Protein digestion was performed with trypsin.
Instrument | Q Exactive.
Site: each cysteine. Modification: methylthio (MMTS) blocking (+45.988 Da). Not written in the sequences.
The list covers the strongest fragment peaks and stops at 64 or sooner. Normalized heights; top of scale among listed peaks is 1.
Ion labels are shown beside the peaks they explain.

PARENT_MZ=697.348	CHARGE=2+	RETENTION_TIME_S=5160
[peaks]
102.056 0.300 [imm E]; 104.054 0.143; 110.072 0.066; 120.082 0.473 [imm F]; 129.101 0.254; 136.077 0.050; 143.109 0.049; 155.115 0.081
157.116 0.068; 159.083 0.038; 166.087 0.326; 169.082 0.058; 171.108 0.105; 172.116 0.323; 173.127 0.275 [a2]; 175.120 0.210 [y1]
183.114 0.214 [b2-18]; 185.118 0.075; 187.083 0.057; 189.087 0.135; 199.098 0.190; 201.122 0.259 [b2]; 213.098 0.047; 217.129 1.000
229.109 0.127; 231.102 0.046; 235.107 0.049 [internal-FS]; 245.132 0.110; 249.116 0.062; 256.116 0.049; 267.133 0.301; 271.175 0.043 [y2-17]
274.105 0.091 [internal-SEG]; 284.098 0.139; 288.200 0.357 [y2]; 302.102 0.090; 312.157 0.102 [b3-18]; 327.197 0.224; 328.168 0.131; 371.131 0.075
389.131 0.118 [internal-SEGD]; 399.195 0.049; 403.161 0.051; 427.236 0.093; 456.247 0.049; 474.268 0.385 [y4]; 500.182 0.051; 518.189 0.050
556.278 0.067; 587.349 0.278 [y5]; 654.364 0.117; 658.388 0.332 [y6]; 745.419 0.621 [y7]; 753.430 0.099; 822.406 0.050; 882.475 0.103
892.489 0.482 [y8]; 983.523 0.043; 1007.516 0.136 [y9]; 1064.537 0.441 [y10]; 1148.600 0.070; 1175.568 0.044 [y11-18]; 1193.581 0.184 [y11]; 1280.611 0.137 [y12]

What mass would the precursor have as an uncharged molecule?
It is 1392.681 Da, since (m/z − 1.00728) × 2 gives that value.

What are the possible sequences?
LSEGDFSALGEIR
Confidence: 99%
Alternative assignments: n/a